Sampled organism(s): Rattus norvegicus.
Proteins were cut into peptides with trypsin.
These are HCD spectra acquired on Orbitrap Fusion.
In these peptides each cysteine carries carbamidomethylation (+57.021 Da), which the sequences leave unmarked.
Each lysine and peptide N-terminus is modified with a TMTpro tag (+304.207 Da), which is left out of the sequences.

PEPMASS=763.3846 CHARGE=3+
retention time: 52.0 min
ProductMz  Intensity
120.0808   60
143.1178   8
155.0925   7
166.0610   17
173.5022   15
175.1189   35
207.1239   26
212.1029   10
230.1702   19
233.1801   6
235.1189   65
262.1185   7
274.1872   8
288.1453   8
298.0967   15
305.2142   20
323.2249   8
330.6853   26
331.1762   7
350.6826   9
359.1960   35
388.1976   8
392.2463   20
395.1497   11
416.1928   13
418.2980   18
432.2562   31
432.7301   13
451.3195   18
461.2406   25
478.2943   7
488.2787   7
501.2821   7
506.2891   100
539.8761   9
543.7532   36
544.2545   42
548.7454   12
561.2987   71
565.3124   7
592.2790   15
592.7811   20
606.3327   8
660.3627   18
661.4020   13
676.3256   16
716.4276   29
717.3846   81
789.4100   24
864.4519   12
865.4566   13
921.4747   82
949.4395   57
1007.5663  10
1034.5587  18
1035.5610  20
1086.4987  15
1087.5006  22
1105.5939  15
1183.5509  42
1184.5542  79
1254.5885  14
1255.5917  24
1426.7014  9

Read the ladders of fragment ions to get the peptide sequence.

The 3+ precursor at m/z 763.3846 corresponds to a neutral mass of 2287.132 Da.

y ladder, read from the C-terminal end, beginning with water plus a proton (19.018):
y1 175.1189: +156.1011 = R
y2 274.1872: +99.0683 = V
y4 432.2562: +158.0690 = a gap that could be A + S, or G + T
y5 561.2987: +129.0425 = E
y6 676.3256: +115.0269 = D
y7 789.4100: +113.0844 = L/I
y8 949.4395: +160.0295 = C(+57.02)
y9 1086.4987: +137.0592 = H
y10 1183.5509: +97.0522 = P
y11 1254.5885: +71.0376 = A
Remainder from the last y ion to MH+: 1033.55 = a stretch that the mass alone does not identify

b series (read from the N-terminus; start 1.007, a proton):
b1 392.2463: +391.2390 = S with the terminal +304.21
b2 506.2891: +114.0428 = N
b4 660.3627: +154.0736 = a gap that could be G + P
b5 717.3846: +57.0219 = G
b6 864.4519: +147.0673 = F
b7 921.4747: +57.0228 = G
b8 1034.5587: +113.0840 = L/I
b9 1105.5939: +71.0352 = A

Combined: SN[154.0736]GFGLAPHCLDE[158.0690]VR. These steps give only the mass of each gap. L = Leu or Ile.

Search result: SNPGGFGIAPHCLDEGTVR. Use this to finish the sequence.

The gap of 154.0736 is PG, calculated 154.074.
The gap of 158.0690 is GT, calculated 158.069.
Its calculated mass is 2287.134 Da, and the precursor gives 2287.132.

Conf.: 99%
Matched peaks: 175.12 [y1 +R] | 274.19 [y2 +V] | 432.26 [y4 +GT] | 561.30 [y5 +E] | 676.33 [y6 +D] | 789.41 [y7 +L] | 949.44 [y8 +C] | 1086.50 [y9 +H] | 543.75 [y9++] | 1183.55 [y10 +P] | 592.28 [y10++] | 1254.59 [y11 +A] | 392.25 [b1 +S] | 506.29 [b2 +N] | 660.36 [b4 +PG] | 717.38 [b5 +G] | 864.45 [b6 +F] | 921.47 [b7 +G] | 1034.56 [b8 +I] | 1105.59 [b9 +A] | 488.28 [b2-H2O] | 478.29 [a2] | 207.12 [internal PH-CO] | 212.10 [internal NP] | 235.12 [internal PH] | 262.12 [internal GGF] | 298.10 [internal HC] | 395.15 [internal PHC] | 416.19 [internal PGGFG] | 120.08 [immonium F] | 305.21 [cleaved tag] | 544.25 [y9++ isotope] | 592.78 [y10++ isotope] | 865.46 [b6 isotope] | 1035.56 [b8 isotope]